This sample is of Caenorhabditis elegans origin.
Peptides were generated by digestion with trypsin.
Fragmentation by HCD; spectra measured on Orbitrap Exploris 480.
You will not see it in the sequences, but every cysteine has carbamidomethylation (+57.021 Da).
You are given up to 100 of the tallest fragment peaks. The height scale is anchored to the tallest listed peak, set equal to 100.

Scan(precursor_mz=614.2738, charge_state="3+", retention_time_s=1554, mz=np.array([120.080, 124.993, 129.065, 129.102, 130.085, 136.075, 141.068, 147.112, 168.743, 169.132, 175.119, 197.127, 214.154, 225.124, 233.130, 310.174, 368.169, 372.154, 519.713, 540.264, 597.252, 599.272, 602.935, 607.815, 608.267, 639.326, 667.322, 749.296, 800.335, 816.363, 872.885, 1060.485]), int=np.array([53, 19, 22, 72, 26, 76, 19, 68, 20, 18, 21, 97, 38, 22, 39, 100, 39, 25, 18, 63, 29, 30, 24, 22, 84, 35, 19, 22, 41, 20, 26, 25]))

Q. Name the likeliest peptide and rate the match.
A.
1. QLNCQHCNFVTEYK (99%)

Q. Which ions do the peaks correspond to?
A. F immonium = 120.080, y1-H2O = 129.102, y1-NH3 = 130.085, Y immonium = 136.075, y1 = 147.112, a2 = 214.154, b2-NH3 = 225.124, y2 = 310.174, y4 = 540.264, y9^2+ = 599.272, precursor-H2O^3+ = 608.267, y5 = 639.326, y12^2+ = 800.335